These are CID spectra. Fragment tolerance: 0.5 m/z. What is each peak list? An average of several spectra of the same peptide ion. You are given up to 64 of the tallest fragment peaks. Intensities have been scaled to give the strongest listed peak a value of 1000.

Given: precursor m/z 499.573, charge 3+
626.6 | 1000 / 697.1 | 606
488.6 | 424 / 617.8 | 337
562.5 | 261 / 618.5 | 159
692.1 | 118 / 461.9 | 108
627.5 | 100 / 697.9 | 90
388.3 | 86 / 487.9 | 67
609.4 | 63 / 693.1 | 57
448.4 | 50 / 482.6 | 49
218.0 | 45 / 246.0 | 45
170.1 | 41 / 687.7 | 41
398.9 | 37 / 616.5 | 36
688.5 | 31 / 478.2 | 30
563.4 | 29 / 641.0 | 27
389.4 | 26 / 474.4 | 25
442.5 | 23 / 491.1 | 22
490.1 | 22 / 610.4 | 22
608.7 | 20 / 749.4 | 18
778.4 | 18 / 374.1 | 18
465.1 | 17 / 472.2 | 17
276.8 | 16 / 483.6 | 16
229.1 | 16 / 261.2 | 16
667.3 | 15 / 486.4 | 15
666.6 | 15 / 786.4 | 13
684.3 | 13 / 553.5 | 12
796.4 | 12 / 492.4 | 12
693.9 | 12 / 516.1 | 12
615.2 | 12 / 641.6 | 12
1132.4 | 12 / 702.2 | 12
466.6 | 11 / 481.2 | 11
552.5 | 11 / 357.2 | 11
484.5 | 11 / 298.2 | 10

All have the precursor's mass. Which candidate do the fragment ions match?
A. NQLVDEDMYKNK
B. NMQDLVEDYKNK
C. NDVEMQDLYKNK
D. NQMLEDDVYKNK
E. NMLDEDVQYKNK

B, which is NMQDLVEDYKNK.

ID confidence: very high
Matched peaks:
mz,ion
218.0,a2
246.0,b2
398.9,y6²⁺
448.4,y7²⁺
461.9,y11³⁺
562.5,y9²⁺
617.8,y10-H2O²⁺ or y10-NH3²⁺
626.6,y10²⁺
692.1,y11²⁺